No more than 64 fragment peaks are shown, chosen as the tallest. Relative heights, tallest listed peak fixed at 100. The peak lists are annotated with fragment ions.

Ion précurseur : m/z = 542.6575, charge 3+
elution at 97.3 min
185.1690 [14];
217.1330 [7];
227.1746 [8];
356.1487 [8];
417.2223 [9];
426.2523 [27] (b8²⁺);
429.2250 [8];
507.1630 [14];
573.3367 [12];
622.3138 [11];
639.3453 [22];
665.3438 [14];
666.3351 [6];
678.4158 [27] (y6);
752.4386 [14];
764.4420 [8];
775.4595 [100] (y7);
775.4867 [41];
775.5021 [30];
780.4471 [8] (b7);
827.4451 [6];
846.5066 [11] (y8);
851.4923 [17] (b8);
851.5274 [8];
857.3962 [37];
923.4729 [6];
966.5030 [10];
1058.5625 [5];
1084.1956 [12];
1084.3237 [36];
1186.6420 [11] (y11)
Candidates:
1) VLKVPENAPFTAVLK, 0.90
PTMs: none
Elemental formula: C77H128N18O20
Precursor error: -2.8 ppm
Share of listed intensity explained: 37%
Bond coverage: 4 of 14
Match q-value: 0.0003
Protein match: Ubiquitin-fold modifier 1 (D915_002637, A0A4E0RKZ7)
Precursor neutral mass: 1624.951 Da

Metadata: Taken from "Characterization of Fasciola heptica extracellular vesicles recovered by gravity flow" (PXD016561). The sample derives from Fasciola hepatica. Sample conditions: material: extracellular vesicles from excretory-secretory products; time: adult stage, 5 h culture; extract: gravity flow dialysis isolation. The protease used was trypsin.